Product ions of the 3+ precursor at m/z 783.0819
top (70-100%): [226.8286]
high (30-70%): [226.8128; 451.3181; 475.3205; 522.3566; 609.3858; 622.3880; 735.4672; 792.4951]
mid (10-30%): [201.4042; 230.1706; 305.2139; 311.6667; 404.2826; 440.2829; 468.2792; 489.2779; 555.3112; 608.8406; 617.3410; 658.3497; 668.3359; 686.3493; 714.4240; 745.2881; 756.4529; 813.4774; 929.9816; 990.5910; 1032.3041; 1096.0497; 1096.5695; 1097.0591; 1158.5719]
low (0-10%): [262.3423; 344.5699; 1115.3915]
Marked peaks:
609.3858	y3
735.4672	b4
792.4951	b5
622.3880	b3
451.3181	y1
522.3566	y2
475.3205	b2
813.4774	y5
404.2826	b1
305.2139	intact tag
756.4529	y4
990.5910	b7
1096.5695	y8-H2O
Candidate peptides:
- [TMTpro]-VAFLGPTNEDDAGFSAK[TMTpro] - 99%
Calculated monoisotopic mass: 2346.2353 Da | Precursor mass error: -4.9 ppm | Matched intensity: 49% | Protein's organism: Bdellovibrio bacteriovorus | Observed mass: 2346.224 Da

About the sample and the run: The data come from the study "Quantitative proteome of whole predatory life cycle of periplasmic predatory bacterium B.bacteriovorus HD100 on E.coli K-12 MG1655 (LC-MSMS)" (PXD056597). This sample is of Bdellovibrio bacteriovorus HD100 origin. Sample conditions: strain: HD100 and K-12 MG1655; material: cell pellet; genotype: wild type; medium: Ca/HEPES buffer. The digest was prepared with trypsin. The experiment used Orbitrap Fusion Lumos as its mass spectrometer.